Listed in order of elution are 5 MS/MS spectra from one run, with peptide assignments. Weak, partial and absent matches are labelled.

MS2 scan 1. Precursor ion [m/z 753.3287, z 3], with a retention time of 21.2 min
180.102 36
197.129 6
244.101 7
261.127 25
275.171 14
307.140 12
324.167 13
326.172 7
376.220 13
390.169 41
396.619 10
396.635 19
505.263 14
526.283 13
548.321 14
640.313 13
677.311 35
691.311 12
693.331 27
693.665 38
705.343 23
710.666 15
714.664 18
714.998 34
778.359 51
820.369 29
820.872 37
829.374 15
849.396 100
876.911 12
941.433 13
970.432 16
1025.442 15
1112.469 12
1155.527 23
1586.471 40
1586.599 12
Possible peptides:
1. LM[Oxidation]ELHGEGSSS[Phospho]GKATGDETGAK (0.50)
2. LM[Oxidation]ELHGEGSS[Phospho]SGKATGDETGAK (0.40)
3. LM[Oxidation]ELHGEGS[Phospho]SSGKATGDETGAK (0.05)
These differ only in where the modification sits.
Fragment annotation, taking the likeliest candidate: 180.10 y(4)-NH3++, 197.13 b(2)-CH4SO, 261.13 b(2), 275.17 y(3), 326.17 b(3)-CH4SO, 376.22 y(4), 390.17 b(3), 505.26 y(5), 640.31 b(5), 677.31 y(7), 778.36 y(8), 829.37 y(18)-H3PO4++, 849.40 y(9), 970.43 b(9)

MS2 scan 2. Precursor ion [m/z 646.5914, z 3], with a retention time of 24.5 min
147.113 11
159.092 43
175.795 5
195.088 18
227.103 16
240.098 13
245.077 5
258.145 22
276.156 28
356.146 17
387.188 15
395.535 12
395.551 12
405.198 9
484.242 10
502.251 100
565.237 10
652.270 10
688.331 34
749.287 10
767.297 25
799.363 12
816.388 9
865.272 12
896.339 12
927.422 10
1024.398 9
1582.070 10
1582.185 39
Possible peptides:
1. GHTAS[Phospho]ESDEQQWPEEK (0.50)
2. GHT[Phospho]ASESDEQQWPEEK (0.30)
3. GHTASES[Phospho]DEQQWPEEK (0.15)
These differ only in where the modification sits.
Fragment annotation, taking the likeliest candidate: 147.11 y(1), 159.09 Imm-W, 195.09 b(2), 227.10 internal-PE, 245.08 internal-DE, 258.15 y(2)-H2O, 276.16 y(2), 356.15 internal-PEE, 387.19 y(3)-H2O, 405.20 y(3), 484.24 y(4)-H2O, 502.25 y(4), 565.24 b(6)-H3PO4, 652.27 b(7)-H3PO4, 688.33 y(5), 799.36 y(6)-NH3, 816.39 y(6), 865.27 b(8), 927.42 y(7)-NH3, 1024.40 b(10)-H3PO4

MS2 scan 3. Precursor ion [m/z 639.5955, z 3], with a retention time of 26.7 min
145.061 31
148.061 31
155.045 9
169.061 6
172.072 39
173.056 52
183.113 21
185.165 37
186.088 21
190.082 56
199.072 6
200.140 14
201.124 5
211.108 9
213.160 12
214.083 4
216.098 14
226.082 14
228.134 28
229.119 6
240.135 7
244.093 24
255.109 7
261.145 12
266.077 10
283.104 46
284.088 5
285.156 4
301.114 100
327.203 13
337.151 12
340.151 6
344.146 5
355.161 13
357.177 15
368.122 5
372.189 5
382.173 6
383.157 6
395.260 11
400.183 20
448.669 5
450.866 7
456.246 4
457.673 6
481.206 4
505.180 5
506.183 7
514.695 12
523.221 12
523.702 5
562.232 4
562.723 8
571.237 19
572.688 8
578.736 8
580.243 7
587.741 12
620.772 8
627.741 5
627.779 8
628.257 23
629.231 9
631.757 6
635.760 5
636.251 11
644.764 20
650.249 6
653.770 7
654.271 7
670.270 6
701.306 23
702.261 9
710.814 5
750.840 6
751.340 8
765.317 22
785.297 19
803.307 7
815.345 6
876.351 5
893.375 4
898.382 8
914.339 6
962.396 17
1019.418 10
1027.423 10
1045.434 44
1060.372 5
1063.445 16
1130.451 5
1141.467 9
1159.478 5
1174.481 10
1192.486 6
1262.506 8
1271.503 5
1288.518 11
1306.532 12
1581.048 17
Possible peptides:
1. DGQVINETS[Phospho]QHHDDLE (0.98)
Explained intensity: 39%
Cleavages seen: 9 of 15
Fragment annotation: 145.06 a(2), 148.06 y(1), 155.05 b(2)-H2O, 173.06 b(2), 261.15 y(2), 283.10 b(3)-H2O, 284.09 b(3)-NH3, 285.16 internal-GQV, 301.11 b(3), 327.20 internal-VIN, 344.15 internal-DDL, 357.18 internal-INE, 368.12 internal-HDD, 372.19 a(4), 382.17 b(4)-H2O, 400.18 b(4), 456.25 internal-VINE, 481.21 internal-HDDL, 505.18 internal-HHDD, 628.26 y(5), 636.25 b(11)-H2O++, 653.77 y(11)-H3PO4++, 654.27 y(11)-H3PO4++ isotope, 765.32 y(6), 876.35 y(7)-NH3, 893.38 y(7), 962.40 y(8)-H3PO4, 1060.37 y(8), 1063.45 y(9)-H3PO4, 1192.49 y(10)-H3PO4, 1271.50 b(11)-H2O, 1306.53 y(11)-H3PO4

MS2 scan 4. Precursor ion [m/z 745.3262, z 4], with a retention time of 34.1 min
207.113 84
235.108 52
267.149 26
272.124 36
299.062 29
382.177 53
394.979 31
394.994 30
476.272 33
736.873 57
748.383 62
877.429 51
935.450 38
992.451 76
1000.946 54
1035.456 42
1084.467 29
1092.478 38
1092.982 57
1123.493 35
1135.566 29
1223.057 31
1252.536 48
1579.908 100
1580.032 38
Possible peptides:
1. TTSFFLNS[Phospho]PEKEHQEMDEGSQSLEK (0.90)
Explained intensity: 62%
Cleavages seen: 7 of 24
Fragment annotation: 207.11 internal-SF-CO, 235.11 internal-SF, 272.12 b(3)-H2O, 382.18 internal-SFF, 476.27 y(4), 748.38 y(7), 877.43 y(8), 992.45 y(9), 1000.95 y(17)++, 1035.46 y(18)-H3PO4++, 1092.48 y(19)-H3PO4++, 1092.98 y(19)-H3PO4++ isotope, 1123.49 y(10), 1252.54 y(11)

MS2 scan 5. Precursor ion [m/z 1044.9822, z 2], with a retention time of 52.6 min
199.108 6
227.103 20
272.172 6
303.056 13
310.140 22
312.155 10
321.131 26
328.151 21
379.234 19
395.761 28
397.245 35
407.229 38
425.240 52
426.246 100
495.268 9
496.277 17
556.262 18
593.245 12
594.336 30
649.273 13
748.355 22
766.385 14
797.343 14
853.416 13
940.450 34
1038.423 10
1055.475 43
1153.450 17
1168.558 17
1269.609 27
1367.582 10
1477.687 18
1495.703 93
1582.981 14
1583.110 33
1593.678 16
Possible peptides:
1. [Gln->pyro-Glu]-QISLAPETLDSSGDVS[Phospho]PGPR (0.99)
Explained intensity: 82%
Cleavages seen: 9 of 19
Fragment annotation: 199.11 internal-PE-CO, 227.10 internal-PE, 272.17 y(2), 310.14 internal-PET-H2O, 312.16 b(3), 328.15 internal-PET, 397.25 a(4), 407.23 b(4)-H2O, 425.24 b(4), 426.25 y(4), 495.27 y(5)-H3PO4, 496.28 b(5), 556.26 internal-PETLD, 593.25 y(5), 594.34 y(6)-H3PO4, 748.36 y(15)-H3PO4++, 766.39 y(8)-H3PO4, 797.34 y(15)++, 853.42 y(9)-H3PO4, 940.45 y(10)-H3PO4, 1038.42 y(10), 1055.48 y(11)-H3PO4, 1153.45 y(11), 1168.56 y(12)-H3PO4, 1269.61 y(13)-H3PO4, 1367.58 y(13), 1495.70 y(15)-H3PO4, 1593.68 y(15)

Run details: The sample was prepared from Homo sapiens. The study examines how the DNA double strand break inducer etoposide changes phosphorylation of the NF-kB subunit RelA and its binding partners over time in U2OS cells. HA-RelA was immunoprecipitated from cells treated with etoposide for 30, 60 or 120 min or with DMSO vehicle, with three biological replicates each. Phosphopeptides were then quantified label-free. Enzyme used for proteolysis: trypsin. Which instrument and fragmentation? Q Exactive HF and HCD.